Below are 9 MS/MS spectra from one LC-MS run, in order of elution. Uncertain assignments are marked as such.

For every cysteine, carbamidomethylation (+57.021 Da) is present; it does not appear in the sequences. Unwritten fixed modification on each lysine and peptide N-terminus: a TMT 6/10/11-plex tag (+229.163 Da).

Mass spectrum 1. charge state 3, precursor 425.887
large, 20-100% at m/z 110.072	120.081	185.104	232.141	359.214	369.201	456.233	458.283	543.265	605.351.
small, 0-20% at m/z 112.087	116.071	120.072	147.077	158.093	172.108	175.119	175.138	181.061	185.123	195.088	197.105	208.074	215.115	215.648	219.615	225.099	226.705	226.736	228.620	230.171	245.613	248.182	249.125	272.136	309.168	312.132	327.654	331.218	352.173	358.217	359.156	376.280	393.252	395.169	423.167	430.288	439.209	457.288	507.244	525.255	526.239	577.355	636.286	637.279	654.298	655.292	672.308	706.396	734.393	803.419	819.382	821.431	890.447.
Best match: EAESSSSGHR (leaning)
Measured neutral mass: 1274.639 Da
Fragment annotation:
| m/z | ion |
|---|---|
| 175.119 | y1 |
| 369.201 | y3 |
| 185.104 | y3(2+) |
| 456.233 | y4 |
| 228.620 | y4(2+) |
| 543.265 | y5 |
| 272.136 | y5(2+) |
| 359.214 | b1 |
| 158.093 | y1-NH3 |
| 352.173 | y3-NH3 |
| 439.209 | y4-NH3 |
| 219.615 | y4-H2O(2+) |
| 525.255 | y5-H2O |
| 526.239 | y5-NH3 |
| 331.218 | a1 |
| 110.072 | H immonium |
| 112.087 | R-NH3 immonium |
| 230.171 | whole tag |
Likely co-fragmented peptide: EVFESSHGR (3+, m/z 426.22): y2 232.141, b2 458.283, b3 605.351, y6 672.308, b4 734.393, y7 819.382, b5 821.431

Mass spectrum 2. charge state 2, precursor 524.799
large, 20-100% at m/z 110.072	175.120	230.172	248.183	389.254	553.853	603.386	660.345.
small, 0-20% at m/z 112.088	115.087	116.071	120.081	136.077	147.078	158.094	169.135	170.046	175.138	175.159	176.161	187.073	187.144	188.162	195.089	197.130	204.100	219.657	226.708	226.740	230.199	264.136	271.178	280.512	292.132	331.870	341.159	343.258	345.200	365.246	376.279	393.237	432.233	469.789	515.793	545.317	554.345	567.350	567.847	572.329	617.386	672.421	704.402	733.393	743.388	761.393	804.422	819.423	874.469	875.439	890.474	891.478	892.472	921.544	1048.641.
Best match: DSIDTIR (fairly confident)
Elemental formula: C41[13C]4H78N11[15N]O16
Theoretical neutral mass: 1047.5763 Da
Share of listed intensity explained: 33%
Measured neutral mass: 1047.583 Da
Order not fixed by the main ion series: none
Fragment annotation:
| m/z | ion |
|---|---|
| 175.120 | y1 |
| 389.254 | y3 |
| 704.402 | y6 |
| 345.200 | b1 |
| 432.233 | b2 |
| 545.317 | b3 |
| 660.345 | b4 |
| 761.393 | b5 |
| 158.094 | y1-NH3 |
| 271.178 | y2-NH3 |
| 743.388 | b5-H2O |
| 733.393 | a5 |
| 515.793 | precursor-H2O(2+) |
| 112.088 | R-NH3 immonium |
| 230.172 | whole tag |

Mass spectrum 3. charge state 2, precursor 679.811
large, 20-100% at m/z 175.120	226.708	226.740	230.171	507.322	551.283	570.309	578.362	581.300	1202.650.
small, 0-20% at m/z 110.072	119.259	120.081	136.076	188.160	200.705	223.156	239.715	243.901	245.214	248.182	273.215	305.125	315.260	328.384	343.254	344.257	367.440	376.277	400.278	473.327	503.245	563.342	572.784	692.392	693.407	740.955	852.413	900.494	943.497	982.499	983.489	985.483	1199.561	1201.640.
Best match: unidentified
Measured neutral mass: 1357.607 Da

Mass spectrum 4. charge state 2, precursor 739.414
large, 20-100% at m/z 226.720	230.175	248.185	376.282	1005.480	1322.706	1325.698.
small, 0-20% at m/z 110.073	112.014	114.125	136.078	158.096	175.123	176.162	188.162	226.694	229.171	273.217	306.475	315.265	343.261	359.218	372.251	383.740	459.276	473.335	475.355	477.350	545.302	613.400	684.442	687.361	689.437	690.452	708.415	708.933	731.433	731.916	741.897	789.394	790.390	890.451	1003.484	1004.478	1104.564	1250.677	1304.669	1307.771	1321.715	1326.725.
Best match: not identified
Measured neutral mass: 1476.813 Da

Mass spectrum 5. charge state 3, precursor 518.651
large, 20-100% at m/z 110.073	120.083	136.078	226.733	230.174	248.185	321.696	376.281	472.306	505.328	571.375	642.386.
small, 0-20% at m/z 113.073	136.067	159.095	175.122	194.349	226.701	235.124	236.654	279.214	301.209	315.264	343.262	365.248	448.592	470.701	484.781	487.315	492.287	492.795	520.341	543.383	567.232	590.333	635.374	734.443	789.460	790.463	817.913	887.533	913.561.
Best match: IEVPPFHEK (fairly confident)
Elemental formula: C68[13C]8H118N14[15N]2O18
Theoretical neutral mass: 1552.9019 Da
Share of listed intensity explained: 65%
Measured neutral mass: 1552.931 Da
Order not fixed by the main ion series: none
Fragment annotation:
| m/z | ion |
|---|---|
| 376.281 | y1 |
| 505.328 | y2 |
| 642.386 | y3 |
| 321.696 | y3(2+) |
| 789.460 | y4 |
| 492.287 | y6(2+) |
| 343.262 | b1 |
| 472.306 | b2 |
| 571.375 | b3 |
| 487.315 | y2-H2O |
| 315.264 | a1 |
| 543.383 | a3 |
| 110.073 | H immonium |
| 120.083 | F immonium |
| 230.174 | whole tag |

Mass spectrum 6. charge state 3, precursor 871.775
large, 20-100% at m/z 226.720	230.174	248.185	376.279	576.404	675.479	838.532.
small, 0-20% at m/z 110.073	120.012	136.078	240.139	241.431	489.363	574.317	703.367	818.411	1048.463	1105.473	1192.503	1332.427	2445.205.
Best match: NTEEDDDGSNGGGGQLYVSLK (confident)
Elemental formula: C103[13C]8H175N27[15N]2O43
Theoretical neutral mass: 2612.2608 Da
Share of listed intensity explained: 56%
Measured neutral mass: 2612.303 Da
Order not fixed by the main ion series: N1-E3, N10-L16
Fragment annotation:
| m/z | ion |
|---|---|
| 376.279 | y1 |
| 489.363 | y2 |
| 576.404 | y3 |
| 675.479 | y4 |
| 838.532 | y5 |
| 574.317 | b3 |
| 703.367 | b4 |
| 818.411 | b5 |
| 1048.463 | b7 |
| 1105.473 | b8 |
| 1192.503 | b9 |
| 136.078 | Y immonium |
| 230.174 | whole tag |

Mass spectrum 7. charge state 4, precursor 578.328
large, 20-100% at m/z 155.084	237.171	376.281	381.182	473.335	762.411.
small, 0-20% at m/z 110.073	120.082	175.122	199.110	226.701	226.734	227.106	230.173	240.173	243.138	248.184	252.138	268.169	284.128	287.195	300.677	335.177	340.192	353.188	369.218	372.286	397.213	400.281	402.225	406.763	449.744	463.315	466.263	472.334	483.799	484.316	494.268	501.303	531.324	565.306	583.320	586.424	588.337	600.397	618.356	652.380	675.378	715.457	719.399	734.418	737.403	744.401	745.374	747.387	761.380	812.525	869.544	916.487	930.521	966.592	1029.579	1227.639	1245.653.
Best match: not identified
Measured neutral mass: 2309.283 Da

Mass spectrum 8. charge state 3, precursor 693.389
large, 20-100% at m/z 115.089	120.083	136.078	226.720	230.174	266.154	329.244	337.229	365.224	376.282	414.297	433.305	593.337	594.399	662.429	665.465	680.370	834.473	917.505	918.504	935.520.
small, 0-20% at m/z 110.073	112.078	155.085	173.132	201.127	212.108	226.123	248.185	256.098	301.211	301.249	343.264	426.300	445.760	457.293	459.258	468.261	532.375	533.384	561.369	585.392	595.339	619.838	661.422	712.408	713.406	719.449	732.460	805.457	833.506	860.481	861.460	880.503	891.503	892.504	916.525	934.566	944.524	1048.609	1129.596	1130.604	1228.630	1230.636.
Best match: unknown
Measured neutral mass: 2077.145 Da

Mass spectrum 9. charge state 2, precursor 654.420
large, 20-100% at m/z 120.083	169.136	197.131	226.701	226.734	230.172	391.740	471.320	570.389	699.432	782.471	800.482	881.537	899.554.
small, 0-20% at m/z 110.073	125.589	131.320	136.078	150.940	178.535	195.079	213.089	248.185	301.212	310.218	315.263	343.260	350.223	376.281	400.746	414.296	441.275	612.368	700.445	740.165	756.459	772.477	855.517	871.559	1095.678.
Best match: unidentified
Measured neutral mass: 1306.825 Da

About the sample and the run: Species sampled: Arabidopsis thaliana. Recorded for this sample: material: whole seedlings. The proteins were cleaved with trypsin. Fragmentation by HCD; spectra measured on Q Exactive.